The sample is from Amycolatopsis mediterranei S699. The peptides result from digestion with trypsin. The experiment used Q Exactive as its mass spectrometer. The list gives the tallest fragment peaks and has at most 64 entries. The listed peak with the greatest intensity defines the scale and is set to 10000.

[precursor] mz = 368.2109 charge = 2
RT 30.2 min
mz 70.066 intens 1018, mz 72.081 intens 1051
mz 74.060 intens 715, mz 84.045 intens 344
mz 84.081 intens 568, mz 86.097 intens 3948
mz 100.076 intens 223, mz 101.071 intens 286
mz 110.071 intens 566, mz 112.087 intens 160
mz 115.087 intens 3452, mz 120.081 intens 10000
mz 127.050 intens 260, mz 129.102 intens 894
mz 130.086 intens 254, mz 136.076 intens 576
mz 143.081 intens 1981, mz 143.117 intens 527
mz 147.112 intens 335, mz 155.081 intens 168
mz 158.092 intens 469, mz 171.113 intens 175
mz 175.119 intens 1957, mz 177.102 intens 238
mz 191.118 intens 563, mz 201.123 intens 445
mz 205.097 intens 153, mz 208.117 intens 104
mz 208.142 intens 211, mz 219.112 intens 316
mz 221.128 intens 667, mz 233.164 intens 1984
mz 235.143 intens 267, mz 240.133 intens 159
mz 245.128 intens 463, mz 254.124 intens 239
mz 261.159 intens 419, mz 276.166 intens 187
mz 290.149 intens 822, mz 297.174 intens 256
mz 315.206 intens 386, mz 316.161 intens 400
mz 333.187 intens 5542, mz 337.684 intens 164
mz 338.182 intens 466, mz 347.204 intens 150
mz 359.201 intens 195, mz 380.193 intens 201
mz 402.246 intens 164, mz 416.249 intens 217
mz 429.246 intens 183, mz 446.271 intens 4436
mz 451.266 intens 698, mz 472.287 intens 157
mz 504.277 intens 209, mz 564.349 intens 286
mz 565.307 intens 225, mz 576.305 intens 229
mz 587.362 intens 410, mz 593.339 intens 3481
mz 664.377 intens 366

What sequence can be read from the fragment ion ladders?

Precursor at m/z 368.2109 and 2+, hence neutral mass 734.407 Da.

Here is the y series, read from the C-terminus and starting from water plus a proton (19.018):
y1 175.119: +156.101 = R
y2 276.166: +101.047 = T
y3 333.187: +57.021 = G
y4 446.271: +113.084 = L/I
y5 593.339: +147.068 = F
y6 664.377: +71.038 = A
MH+ - last y ion: 71.04 = A

Reading from the N-terminal end, the b series starts at a proton (1.007):
b2 143.081: +142.074 = a gap consistent with A + A
b3 290.149: +147.068 = F

Calculated mass 734.408 Da; matched peptide AAFLGTR. The steps do not tell L from I, so the letters chosen there are not shown by the ladders.

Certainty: 0.99
Peak labels:
120.081 → imm(F)
333.187 → y3
446.271 → y4
86.097 → imm(L/I)
593.339 → y5
115.087 → a2
233.164 → internal FL-CO
143.081 → b2
175.119 → y1
290.149 → b3
74.060 → imm(T)
191.118 → internal AF-CO
143.117 → internal LG-CO
158.092 → y1-NH3
261.159 → internal FL
316.161 → y3-NH3
664.377 → y6
219.112 → internal AF
297.174 → y5 2+
359.201 → p-H2O 2+
276.166 → y2
429.246 → y4-NH3
171.113 → internal LG
112.087 → imm(R-NH3)